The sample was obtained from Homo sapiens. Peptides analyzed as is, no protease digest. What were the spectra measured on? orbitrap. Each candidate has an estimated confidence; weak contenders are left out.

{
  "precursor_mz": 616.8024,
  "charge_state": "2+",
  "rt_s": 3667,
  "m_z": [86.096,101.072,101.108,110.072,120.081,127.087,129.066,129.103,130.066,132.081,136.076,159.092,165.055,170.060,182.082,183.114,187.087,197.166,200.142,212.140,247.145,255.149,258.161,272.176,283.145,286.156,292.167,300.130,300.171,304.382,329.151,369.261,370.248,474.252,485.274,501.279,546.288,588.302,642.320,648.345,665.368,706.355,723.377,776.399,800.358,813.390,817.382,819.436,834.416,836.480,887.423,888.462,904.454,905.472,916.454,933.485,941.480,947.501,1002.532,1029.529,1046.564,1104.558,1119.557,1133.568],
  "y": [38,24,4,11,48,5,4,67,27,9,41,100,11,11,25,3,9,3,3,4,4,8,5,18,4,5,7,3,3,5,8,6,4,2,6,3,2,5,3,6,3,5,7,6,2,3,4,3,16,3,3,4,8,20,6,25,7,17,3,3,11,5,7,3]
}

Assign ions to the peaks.
182.08 [y1] | 329.15 [y2] | 370.25 [b3] | 485.27 [b4] | 648.35 [b5] | 776.40 [b6] | 904.45 [b7] | 887.42 [b7-NH3] | 101.11 [a1] | 86.10 [immonium L/I] | 101.07 [immonium Q] | 120.08 [immonium F] | 136.08 [immonium Y]

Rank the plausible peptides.
KIQDYQQFY
Probability: 0.99

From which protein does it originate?
Probable ATP-dependent RNA helicase DDX60-like (DDX60L, Q5H9U9), residues 519 to 527.

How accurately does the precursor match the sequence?
The mass error is +2.4 ppm, as the calculated m/z is 616.8009.

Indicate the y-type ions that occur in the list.
y1 and y2.